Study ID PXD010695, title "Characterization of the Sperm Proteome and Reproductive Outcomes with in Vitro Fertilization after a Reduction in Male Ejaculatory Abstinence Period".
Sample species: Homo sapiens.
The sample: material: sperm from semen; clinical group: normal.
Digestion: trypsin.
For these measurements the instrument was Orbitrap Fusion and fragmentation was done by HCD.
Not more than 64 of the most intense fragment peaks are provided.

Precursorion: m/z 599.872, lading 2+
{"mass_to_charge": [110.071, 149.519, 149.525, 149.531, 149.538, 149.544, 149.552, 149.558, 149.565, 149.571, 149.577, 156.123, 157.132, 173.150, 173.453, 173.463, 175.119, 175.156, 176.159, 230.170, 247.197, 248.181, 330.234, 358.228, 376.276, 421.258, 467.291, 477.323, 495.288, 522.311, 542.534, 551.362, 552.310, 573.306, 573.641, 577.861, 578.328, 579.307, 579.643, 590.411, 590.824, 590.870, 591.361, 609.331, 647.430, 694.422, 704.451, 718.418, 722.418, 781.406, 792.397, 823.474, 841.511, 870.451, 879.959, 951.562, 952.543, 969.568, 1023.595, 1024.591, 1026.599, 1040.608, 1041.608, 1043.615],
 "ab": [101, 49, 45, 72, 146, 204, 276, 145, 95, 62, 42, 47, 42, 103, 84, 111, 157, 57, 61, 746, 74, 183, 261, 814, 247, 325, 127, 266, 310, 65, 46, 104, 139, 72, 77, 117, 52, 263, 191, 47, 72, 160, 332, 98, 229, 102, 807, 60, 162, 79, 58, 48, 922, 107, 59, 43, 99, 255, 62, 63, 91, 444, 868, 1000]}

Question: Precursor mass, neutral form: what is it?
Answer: The value is 1197.729 Da, the product of (m/z − 1.00728) and 2.

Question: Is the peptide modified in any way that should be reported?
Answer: Yes, this peptide carries a TMT 6/10/11-plex tag on the N-terminus and a TMT 6/10/11-plex tag on K7.

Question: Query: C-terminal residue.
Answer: Lysine [K].

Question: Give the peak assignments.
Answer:
  110.071 imm(H)
  230.170 tag ion
  330.234 a1
  358.228 b1
  376.276 y1
  421.258 y6 2+
  467.291 a2
  477.323 y2
  495.288 b2
  552.310 b3
  590.411 y3
  590.870 parent-H2O 2+
  591.361 parent-NH3 2+
  609.331 b4
  647.430 y4
  694.422 a5
  704.451 y5
  722.418 b5
  841.511 y6

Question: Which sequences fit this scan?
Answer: (tmt)-QHGGITK(tmt) (98%)

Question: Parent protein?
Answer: Outer dynein arm-docking complex subunit 2 (ODAD2, Q5T2S8), residues 574 to 580; it is shared, with other genes numbering 1.

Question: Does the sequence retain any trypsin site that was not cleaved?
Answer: Zero.

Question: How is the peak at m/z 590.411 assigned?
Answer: The ion y3 gives the peak at m/z 590.411; it corresponds to the last 3 residues (ITK), charge 1+.